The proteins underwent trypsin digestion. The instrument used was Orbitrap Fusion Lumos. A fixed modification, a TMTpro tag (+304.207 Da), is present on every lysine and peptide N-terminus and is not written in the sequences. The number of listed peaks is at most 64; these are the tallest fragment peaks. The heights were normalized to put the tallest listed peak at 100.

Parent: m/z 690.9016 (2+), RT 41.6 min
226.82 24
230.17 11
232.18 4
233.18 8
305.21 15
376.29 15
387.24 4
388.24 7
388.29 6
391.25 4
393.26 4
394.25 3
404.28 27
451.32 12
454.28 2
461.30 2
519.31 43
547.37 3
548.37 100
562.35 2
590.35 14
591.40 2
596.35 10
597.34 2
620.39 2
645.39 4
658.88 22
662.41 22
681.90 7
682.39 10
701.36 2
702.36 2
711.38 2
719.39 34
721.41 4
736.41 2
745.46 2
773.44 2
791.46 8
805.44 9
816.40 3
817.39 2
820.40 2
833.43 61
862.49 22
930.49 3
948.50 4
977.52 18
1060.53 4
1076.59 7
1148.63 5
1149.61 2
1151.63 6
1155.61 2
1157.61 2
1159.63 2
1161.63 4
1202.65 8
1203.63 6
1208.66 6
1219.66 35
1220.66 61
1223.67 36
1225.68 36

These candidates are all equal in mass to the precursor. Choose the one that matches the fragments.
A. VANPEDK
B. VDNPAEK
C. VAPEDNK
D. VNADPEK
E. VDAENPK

The answer is E, VDAENPK.

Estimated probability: 0.99
Labelled peaks: whole tag = 305.21; a1 = 376.29; b1 = 404.28; y1 = 451.32; b2 = 519.31; y2 = 548.37; a3 = 562.35; b3 = 590.35; y3-NH3 = 645.39; y3 = 662.41; parent-H2O++ = 681.90; parent-NH3++ = 682.39; b4 = 719.39; y4-H2O = 773.44; y4 = 791.46; a5 = 805.44; b5-NH3 = 816.40; b5 = 833.43; y5 = 862.49; b6 = 930.49; y6 = 977.52